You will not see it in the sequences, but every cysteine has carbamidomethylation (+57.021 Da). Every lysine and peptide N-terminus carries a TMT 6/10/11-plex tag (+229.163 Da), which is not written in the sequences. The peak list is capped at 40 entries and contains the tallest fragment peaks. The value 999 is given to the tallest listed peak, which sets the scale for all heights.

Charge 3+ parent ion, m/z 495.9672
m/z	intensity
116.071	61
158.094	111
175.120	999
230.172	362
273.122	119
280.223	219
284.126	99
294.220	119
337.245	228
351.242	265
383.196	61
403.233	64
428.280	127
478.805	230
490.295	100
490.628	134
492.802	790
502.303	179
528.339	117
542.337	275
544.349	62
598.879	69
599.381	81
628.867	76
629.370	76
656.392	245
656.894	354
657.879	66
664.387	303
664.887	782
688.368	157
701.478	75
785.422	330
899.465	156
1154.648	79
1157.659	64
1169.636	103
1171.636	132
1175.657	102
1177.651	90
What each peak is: 175.120 = y1 +R; 403.233 = y3 +LD; 502.303 = y4 +V; 688.368 = y6 +GE; 785.422 = y7 +P; 899.465 = y8 +N; 294.220 = b1(2+) +K; 701.478 = b2 +N; 351.242 = b2(2+); 428.280 = b4(2+) +PG; 492.802 = b5(2+) +E; 542.337 = b6(2+) +V; 598.879 = b7(2+) +L; 656.392 = b8(2+) +D; 158.094 = y1-NH3; 273.122 = y2-NH3; 490.295 = precursor-NH3(3+); 284.126 = internal PGE; 383.196 = internal PGEV; 230.172 = cleaved tag; 490.628 = precursor-NH3(3+) iso1; 599.381 = b7(2+) iso1; 656.894 = b8(2+) iso1
Proposed peptide: KNPGEVLDR
Confidence in the match: 99%
Also possible: none
Calculated mass: 1484.8717 Da
Precursor error: +5.4 ppm
Share of listed intensity explained: 65%
Taxon: Desulfitobacterium hafniense

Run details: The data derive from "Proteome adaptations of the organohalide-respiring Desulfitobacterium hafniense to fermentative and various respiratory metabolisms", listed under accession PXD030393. Derived from Desulfitobacterium hafniense DCB-2. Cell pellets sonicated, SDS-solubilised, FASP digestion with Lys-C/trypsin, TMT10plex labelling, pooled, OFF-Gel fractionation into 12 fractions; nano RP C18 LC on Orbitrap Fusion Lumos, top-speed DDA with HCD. The sample: strain: DCB-2; material: cells; extract: OFF-Gel peptide fraction; fraction: 07. Digestion: trypsin. Spectra were acquired by HCD fragmentation; the instrument was Orbitrap Fusion Lumos.